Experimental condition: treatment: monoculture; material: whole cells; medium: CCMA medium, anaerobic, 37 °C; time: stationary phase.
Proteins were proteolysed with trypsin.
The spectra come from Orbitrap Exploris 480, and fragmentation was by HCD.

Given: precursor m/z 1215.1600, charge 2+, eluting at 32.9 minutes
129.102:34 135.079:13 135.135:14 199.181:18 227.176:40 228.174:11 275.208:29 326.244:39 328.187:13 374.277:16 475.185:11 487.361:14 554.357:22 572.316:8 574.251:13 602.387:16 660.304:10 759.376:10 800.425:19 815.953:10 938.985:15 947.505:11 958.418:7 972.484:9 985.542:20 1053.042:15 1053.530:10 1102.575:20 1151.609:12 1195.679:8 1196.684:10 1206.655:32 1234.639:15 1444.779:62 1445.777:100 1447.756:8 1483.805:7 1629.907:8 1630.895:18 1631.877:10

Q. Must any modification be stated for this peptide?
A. Negative.

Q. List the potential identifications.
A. LIVLDMDGKPIGMVTEDDIVKK
Probability: 99%

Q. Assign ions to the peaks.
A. 129.102 y(1)-H2O; 199.181 a(2); 227.176 b(2); 275.208 y(2); 326.244 b(3); 328.187 int. VLD; 374.277 y(3); 475.185 int. LDMD; 487.361 y(4); 554.357 b(5); 602.387 y(5); 800.425 b(7); 947.505 y(8); 985.542 b(9); 1195.679 b(11); 1196.684 b(11) iso1; 1206.655 precursor-NH3++; 1234.639 y(11); 1444.779 y(13); 1445.777 y(13) iso1